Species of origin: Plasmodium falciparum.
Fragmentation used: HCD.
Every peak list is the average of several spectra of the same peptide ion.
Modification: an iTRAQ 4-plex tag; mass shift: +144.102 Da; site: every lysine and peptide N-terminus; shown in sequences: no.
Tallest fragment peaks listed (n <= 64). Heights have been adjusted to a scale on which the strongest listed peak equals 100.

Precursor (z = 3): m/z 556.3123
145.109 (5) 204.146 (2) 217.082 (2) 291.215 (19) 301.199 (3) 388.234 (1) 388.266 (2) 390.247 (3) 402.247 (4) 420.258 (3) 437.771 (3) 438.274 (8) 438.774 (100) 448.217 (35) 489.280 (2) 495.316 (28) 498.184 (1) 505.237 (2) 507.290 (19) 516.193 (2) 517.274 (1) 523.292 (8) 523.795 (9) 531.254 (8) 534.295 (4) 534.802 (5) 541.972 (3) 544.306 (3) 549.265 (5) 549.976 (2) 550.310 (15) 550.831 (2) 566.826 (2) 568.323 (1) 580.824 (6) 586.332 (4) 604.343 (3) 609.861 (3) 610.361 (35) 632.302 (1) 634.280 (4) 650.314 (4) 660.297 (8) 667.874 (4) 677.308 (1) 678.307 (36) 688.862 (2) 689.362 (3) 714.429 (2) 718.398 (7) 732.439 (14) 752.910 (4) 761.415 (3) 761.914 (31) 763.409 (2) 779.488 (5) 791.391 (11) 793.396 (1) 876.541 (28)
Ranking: {"STDTEIPKSEK": "99%"}
PTMs: only the fixed ones
Chemical formula: C63[13C]9H123N16[15N]3O25
Explained intensity: 76%
Bond coverage: 10 of 10
Order taken from the database: none
Marked peaks: 145.109: tag ion | 204.146: a(1)+ | 217.082: int. TD | 291.215: y(1)+ | 390.247: y(4)++ | 402.247: y(2)-H2O+ | 420.258: y(2)+ | 438.774: y(5)++ | 448.217: b(3)+ | 489.280: y(3)-H2O+ | 495.316: y(6)++ | 507.290: y(3)+ | 531.254: b(4)-H2O+ | 549.265: b(4)+ | 550.310: precursor-H2O+++ | 550.831: y(7)-H2O++ | 580.824: b(8)++ | 586.332: int. PKSE | 610.361: y(8)++ | 650.314: a(5)+ | 660.297: b(5)-H2O+ | 667.874: y(9)++ | 678.307: b(5)+ | 688.862: b(10)++ | 689.362: b(10)++ M+1 | 718.398: y(10)++ | 779.488: y(4)+ | 791.391: b(6)+ | 876.541: y(5)+